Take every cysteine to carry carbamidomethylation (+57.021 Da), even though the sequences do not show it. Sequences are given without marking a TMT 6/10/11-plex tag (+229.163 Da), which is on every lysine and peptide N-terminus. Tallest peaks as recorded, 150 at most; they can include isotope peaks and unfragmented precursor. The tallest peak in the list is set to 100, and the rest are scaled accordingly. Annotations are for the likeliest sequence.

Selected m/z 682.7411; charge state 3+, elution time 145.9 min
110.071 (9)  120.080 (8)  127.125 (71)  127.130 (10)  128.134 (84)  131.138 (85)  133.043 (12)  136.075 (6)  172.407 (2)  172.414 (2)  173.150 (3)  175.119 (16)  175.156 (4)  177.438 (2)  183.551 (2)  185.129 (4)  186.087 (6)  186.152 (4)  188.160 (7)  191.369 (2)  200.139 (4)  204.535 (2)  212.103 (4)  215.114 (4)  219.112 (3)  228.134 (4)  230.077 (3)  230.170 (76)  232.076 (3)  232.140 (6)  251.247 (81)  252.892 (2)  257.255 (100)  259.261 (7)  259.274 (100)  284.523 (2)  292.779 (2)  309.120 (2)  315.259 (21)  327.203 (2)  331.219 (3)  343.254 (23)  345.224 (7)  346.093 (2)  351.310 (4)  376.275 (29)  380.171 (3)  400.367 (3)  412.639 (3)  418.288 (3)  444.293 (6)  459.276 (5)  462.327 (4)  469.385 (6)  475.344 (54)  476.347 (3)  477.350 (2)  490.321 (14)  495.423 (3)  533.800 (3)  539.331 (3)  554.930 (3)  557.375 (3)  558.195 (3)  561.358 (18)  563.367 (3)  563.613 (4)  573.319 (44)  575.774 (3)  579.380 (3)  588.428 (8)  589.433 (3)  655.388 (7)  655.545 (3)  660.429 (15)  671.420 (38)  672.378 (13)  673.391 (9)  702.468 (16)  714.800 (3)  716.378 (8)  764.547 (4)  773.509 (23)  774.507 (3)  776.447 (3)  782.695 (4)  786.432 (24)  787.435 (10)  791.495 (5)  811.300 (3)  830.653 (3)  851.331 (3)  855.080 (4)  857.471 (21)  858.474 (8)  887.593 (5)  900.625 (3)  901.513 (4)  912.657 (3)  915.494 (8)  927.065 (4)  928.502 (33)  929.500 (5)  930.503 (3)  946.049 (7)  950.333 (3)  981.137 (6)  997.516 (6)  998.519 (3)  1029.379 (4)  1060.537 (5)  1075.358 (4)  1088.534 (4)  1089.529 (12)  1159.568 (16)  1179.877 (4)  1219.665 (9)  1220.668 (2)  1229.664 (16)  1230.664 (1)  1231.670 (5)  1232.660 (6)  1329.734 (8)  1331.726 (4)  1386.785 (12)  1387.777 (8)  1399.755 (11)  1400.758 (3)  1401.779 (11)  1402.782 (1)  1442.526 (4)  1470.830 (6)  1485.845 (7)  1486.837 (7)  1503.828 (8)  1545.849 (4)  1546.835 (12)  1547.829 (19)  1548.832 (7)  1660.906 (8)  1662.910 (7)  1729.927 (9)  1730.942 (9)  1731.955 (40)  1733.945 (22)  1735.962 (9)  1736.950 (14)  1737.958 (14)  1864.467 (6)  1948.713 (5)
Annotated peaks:
ion	m/z
y1	175.119
y2	232.140
y3	345.224
y4	444.293
y5	557.375
y6	671.420
y8	915.494
y11	1386.785
y12	1485.845
b1	343.254
b2	490.321
b3	561.358
b4	660.429
y2-NH3	215.114
a1	315.259
a2	462.327
F immonium	120.080
intact tag	230.170
reporter	127.125
reporter	127.130
reporter	128.134
reporter	131.138
y11 isotope	1387.777
y12 isotope	1486.837
Likeliest peptide: LFAVGGKEDNLVLGR (confidence 0.99)
PTMs: only the fixed ones
Chemical formula: C87[13C]8H158N22[15N]2O25
Error: -1.2 ppm
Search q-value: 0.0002
From protein: Anaphase-promoting complex subunit 4-like WD40 domain-containing protein (MGAL_10B028271, A0A8B6BXY5)
Residues: 328-342
Likely co-fragmented peptide: TQNVNAACAIANIVK (3+), giving y1 376.275, b2 459.276, y2 475.344, b3 573.319, y3 588.428, y4 702.468, y5 773.509, b5 786.432, b6 857.471, b7 928.502, b8 1088.534, b9 1159.568

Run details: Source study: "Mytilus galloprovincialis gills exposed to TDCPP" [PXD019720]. In terms of species, the sample is from Mytilus galloprovincialis. Experimental condition: run type: fraction series; material: gills; mixed conditions: control, solvent control (acetone) and TDCPP 10 µg/L at 7 and 28 days; extract: high pH reversed-phase peptide fraction; fraction: fraction 7. The proteins underwent trypsin digestion. Tandem mass spectra were obtained on LTQ Orbitrap Elite.